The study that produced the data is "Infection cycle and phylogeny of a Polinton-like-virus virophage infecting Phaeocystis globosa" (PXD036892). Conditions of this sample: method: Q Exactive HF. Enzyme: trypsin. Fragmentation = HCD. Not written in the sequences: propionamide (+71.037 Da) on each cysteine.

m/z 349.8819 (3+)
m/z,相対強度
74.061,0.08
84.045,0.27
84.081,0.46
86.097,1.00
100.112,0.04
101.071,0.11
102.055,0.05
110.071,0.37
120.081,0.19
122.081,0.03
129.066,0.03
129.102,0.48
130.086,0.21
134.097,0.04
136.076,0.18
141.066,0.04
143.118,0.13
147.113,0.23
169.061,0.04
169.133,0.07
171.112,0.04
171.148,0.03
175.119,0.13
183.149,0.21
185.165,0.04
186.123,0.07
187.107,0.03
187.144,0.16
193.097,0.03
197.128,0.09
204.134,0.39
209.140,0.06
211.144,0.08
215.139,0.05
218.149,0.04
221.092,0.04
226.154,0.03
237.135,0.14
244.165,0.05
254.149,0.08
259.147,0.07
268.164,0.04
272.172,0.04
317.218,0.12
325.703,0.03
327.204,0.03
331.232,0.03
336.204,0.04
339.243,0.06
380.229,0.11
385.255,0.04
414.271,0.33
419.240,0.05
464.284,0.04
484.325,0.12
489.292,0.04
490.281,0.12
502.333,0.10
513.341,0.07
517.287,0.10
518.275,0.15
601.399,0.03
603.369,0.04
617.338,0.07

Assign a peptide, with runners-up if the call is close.
- QGIVHVPIGK: firm, 99%

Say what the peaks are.
y1 = 147.113, y1 2+ = 74.061, y2 = 204.134, y3 = 317.218, y4 = 414.271, y5 = 513.341, y6 2+ = 325.703, y1-H2O = 129.102, y1-NH3 = 130.086, y2-H2O = 186.123, y2-NH3 = 187.107, b2-NH3 = 169.061, b4-H2O = 380.229, b5-H2O = 517.287, b5-NH3 = 518.275, b5-H2O 2+ = 259.147, b6-NH3 = 617.338, a1 = 101.071, internal GI-CO = 143.118, internal VP-CO = 169.133, internal GI = 171.112, internal PI-CO = 183.149, internal VP = 197.128, internal VH-CO = 209.140, internal PI = 211.144, internal VH = 237.135, internal PIG = 268.164, internal VHV = 336.204, immonium Q-NH3 = 84.045, immonium K-NH3 = 84.081, immonium L/I = 86.097, immonium H = 110.071

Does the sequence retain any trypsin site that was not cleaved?
No missed sites.

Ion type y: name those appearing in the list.
y1, y2, y3, y4, y5 and y6.

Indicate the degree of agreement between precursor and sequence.
The error is +0.2 ppm relative to the theoretical m/z of 349.8818.

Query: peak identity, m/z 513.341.
m/z: 513.341 | Ion: y5 | Description: the last 5 residues (VPIGK), charge 1+